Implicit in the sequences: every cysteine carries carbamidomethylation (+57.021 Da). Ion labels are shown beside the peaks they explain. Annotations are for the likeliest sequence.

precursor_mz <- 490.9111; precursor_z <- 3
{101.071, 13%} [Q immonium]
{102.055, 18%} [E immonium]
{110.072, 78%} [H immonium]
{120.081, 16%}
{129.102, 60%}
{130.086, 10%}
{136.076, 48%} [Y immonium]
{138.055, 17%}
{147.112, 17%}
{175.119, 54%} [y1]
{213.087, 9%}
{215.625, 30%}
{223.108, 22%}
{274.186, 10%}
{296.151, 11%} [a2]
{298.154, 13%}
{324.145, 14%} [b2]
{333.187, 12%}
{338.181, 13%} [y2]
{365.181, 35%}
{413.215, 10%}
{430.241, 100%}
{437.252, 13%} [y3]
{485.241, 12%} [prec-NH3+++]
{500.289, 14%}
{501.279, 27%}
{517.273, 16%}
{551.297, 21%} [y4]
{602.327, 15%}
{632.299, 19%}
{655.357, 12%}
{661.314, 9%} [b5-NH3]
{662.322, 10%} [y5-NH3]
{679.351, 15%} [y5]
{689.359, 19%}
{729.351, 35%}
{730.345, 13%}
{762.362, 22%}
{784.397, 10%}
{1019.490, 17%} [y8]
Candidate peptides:
* HWKPENQNVYR - 0.99
Modifications: none
Calculated mass: 1469.7164 Da
Mass error: -3.3 ppm
Cleavages seen: 7 of 10
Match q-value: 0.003
Observed mass: 1469.711 Da
Order not fixed by the main ion series: H1-W2, P4-N6

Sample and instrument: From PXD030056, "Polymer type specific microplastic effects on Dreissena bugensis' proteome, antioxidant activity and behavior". This sample is of Dreissena rostriformis bugensis origin. Digestive gland lysed in urea/thiourea/CHAPS buffer, sonicated, reduced, alkylated and trypsin-digested in solution; nano-LC on PepMap C18 (50 cm) with 170 min gradient; Q Exactive HF-X data-dependent acquisition, top 15. Sample details: material: digestive gland. The peptides come from proteins digested with trypsin. Run on Q Exactive HF-X.